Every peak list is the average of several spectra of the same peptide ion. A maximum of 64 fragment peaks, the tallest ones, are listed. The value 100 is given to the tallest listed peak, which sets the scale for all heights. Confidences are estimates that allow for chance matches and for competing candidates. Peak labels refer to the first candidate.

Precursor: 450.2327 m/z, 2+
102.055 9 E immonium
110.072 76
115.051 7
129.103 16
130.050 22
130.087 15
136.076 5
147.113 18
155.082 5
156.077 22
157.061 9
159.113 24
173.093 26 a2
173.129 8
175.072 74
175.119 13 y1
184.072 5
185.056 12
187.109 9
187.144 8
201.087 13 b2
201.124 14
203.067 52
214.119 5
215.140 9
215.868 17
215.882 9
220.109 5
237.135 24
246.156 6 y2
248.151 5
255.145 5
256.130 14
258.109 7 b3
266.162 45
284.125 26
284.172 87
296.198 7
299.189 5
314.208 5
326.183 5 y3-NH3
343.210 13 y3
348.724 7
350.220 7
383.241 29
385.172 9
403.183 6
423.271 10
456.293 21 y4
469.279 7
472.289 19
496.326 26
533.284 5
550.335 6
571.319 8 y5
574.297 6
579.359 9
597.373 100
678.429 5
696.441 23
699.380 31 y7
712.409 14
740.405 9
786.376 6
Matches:
1. AEGADLPAR | fairly high
Calculated monoisotopic mass: 898.4508 Da
Bonds covered: 7 of 8
Order not shown by the fragments: A1-E2

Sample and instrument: The sample comes from Escherichia coli. Fragmentation = HCD.